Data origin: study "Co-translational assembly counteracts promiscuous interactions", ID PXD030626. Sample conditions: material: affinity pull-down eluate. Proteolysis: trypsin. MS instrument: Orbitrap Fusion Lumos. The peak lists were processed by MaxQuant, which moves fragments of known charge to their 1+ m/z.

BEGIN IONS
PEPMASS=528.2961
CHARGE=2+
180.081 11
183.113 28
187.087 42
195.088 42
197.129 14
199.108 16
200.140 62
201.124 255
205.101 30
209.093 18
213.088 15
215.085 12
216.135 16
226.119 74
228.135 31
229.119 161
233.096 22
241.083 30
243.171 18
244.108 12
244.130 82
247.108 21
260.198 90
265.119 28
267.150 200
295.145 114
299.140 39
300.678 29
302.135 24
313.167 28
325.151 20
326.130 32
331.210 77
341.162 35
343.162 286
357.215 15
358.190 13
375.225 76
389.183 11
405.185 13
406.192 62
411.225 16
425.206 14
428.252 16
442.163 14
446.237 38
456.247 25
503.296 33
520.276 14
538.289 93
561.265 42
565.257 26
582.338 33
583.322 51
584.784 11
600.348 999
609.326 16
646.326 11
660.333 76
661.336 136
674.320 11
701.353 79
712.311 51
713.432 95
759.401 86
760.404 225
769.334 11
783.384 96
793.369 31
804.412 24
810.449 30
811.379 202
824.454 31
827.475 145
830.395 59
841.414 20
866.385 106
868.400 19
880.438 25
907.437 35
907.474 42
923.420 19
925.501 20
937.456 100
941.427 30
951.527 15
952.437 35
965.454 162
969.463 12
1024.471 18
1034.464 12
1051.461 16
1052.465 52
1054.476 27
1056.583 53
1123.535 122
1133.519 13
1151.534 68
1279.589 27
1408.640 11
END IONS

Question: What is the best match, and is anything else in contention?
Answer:
1. DLNIPTLNR (0.99)

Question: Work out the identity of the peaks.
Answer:
201.124 → a2
229.119 → b2
300.678 → y5 2+
325.151 → b3-H2O
343.162 → b3
428.252 → a4
456.247 → b4
503.296 → y4
582.338 → y5-H2O
583.322 → y5-NH3
600.348 → y5
713.432 → y6
810.449 → y7-NH3
827.475 → y7

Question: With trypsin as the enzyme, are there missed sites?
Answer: There are none.